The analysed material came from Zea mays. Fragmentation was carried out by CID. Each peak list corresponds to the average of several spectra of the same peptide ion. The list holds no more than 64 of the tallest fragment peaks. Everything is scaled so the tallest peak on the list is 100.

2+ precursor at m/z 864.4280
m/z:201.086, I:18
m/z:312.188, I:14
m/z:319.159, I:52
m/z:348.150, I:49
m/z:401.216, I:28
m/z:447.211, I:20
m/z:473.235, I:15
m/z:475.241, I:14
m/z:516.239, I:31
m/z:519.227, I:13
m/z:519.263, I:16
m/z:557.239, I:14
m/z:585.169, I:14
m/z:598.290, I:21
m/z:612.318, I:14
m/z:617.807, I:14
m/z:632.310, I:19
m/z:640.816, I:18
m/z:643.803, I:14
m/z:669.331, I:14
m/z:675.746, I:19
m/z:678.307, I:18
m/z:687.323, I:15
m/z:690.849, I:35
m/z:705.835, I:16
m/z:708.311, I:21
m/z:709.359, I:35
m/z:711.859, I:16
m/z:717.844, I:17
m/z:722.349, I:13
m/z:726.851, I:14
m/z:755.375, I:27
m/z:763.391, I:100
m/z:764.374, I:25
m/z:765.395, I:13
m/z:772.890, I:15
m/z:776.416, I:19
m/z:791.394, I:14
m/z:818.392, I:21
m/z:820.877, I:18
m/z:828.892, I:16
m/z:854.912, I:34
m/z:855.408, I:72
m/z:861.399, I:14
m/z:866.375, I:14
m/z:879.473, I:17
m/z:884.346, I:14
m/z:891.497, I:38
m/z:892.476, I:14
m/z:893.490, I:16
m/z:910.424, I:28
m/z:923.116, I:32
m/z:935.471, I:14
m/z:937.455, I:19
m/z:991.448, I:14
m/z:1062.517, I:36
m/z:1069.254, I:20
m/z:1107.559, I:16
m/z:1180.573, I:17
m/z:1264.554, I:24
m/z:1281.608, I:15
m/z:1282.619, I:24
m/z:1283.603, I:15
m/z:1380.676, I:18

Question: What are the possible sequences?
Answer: EAFVSSSEKPFTVDGK, confident

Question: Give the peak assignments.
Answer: y3 at 319.159, y5 at 519.263, y7 at 763.391, y8 at 891.497, y10 at 1107.559, y12 at 1281.608, y13 at 1380.676, y13^2 at 690.849, y14^2 at 764.374, b2 at 201.086, b3 at 348.150, b4 at 447.211, b7 at 708.311, b10 at 1062.517, b15^2 at 791.394, y4-NH3 at 401.216, y12-NH3 at 1264.554, y12-H2O^2 at 632.310, y14-H2O^2 at 755.375, b5-H2O at 516.239, parent-H2O^2 at 855.408

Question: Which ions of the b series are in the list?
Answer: b2, b3, b4, b7, b10 and b15.

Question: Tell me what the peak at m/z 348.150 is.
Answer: The ion at m/z 348.150 is b3, corresponding to the first 3 residues (EAF), charge 1+.

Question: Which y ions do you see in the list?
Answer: y3, y5, y7, y8, y10, y12, y13 and y14.